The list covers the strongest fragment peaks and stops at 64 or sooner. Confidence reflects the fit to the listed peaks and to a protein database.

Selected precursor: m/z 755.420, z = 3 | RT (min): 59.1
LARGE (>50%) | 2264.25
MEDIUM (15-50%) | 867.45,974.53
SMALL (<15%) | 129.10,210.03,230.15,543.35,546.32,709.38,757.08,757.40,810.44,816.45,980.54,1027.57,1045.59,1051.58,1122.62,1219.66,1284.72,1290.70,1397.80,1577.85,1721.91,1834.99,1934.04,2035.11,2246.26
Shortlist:
* TKTVITSDKAPAAIGTYSQAIK	99%
Theoretical neutral mass: 2263.2424 Da
Matched intensity: 87%
Backbone bonds with an ion: 13 of 21
Observed mass: 2263.238 Da
Annotation: y5 (546.32); y6 (709.38); y7 (810.44); y8 (867.45); y9 (980.54); y10 (1051.58); y11 (1122.62); y12 (1219.66); y13 (1290.70); y17 (1721.91); y18 (1834.99); y20 (2035.11); b2 (230.15); b5 (543.35); b10 (1045.59); b13 (1284.72); b14 (1397.80); b19 (1934.04); y1-H2O (129.10); b10-H2O (1027.57); prec (2264.25)

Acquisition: Organism of origin: Pseudomonas fluorescens. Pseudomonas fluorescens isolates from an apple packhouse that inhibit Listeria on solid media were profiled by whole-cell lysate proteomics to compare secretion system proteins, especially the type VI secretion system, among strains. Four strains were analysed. The digesting enzyme was trypsin. Note that the instrument was TripleTOF 6600.